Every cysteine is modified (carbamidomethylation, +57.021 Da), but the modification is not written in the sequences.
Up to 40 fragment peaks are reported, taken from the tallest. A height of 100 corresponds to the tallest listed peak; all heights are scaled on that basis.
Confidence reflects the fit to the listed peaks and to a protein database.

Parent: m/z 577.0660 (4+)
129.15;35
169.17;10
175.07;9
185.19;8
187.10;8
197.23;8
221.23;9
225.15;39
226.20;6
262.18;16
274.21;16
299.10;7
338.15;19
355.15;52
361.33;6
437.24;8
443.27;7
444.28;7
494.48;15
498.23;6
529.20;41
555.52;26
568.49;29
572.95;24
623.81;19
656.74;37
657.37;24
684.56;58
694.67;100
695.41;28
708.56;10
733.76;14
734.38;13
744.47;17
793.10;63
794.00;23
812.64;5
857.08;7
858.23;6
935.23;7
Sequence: SHLVGVKPVEADRANMVVEVR
Assignment confidence: almost certain, 99%
Explained intensity: 40%
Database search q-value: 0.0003
Source protein: Protein transport protein Sec16A (Sec16a, E9QAT4)
Precursor neutral mass: 2304.235 Da
Stretches of unproven order: S1-H2, V9-E19
Interpreted peaks: 175.07 [y(1)] | 197.23 [a(2)] | 225.15 [b(2)] | 274.21 [y(2)] | 338.15 [b(3)] | 361.33 [b(7) 2+] | 437.24 [b(4)] | 494.48 [b(5)] | 529.20 [y(14) 3+] | 572.95 [precursor-H2O 4+] | 623.81 [y(17) 3+] | 656.74 [y(18) 3+] | 744.47 [y(13) 2+] | 793.10 [y(14) 2+] | 857.08 [y(15) 2+] | 935.23 [y(17) 2+]

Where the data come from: Origin (species): Mus musculus. Conditions of this sample: strain: Swiss; material: brain synaptic membrane fraction; time: postnatal day 15; extract: immunoprecipitation, on-bead tryptic digest. The protease here was trypsin. Instrument = Orbitrap Fusion Lumos; fragmentation = HCD. Fragments were measured at unit resolution, so match them within 0.5 m/z.